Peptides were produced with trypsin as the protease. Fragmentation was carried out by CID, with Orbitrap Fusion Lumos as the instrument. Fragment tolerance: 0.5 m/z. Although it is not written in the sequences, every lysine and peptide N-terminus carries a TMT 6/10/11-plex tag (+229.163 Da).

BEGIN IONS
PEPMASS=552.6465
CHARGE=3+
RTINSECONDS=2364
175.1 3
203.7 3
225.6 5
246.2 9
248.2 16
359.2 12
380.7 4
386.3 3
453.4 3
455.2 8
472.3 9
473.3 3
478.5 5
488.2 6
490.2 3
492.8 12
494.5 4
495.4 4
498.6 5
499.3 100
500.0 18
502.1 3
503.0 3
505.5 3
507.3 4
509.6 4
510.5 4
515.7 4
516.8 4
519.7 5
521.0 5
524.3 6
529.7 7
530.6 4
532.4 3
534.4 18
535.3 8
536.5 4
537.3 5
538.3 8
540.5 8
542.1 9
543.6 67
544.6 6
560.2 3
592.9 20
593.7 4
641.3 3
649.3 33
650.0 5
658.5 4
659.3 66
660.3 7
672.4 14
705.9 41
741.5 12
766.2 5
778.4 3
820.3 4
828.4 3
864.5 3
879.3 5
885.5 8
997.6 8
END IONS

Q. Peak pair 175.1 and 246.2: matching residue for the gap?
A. Here the gap is 71.1, a match for alanine (A) with its residue mass of 71.0.

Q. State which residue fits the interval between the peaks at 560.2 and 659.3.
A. gap=99.1; residue=valine (V); residue mass=99.1

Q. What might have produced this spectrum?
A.
  NESVPEVEALLAR (prob. 0.99)

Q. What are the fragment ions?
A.
175.1 y(1)
246.2 y(2)
359.2 y(3)
472.3 y(4)
543.6 y(5)
672.4 y(6)
386.3 y(7)++
997.6 y(9)
499.3 y(9)++
560.2 b(3)
659.3 b(4)
885.5 b(6)
492.8 b(7)++
649.3 b(10)++
705.9 b(11)++
741.5 b(12)++
532.4 a(3)
544.6 y(5) isotope
660.3 b(4) isotope

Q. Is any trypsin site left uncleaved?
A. There are none.

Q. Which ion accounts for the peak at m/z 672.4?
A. The ion y(6) gives the peak at m/z 672.4; it corresponds to the last 6 residues (EALLAR), charge 1+.

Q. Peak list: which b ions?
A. b3, b4, b6, b7, b10, b11 and b12.

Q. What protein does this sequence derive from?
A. Protein diaphanous homolog 3 (DIAPH3, Q9NSV4), residues 1177 to 1189.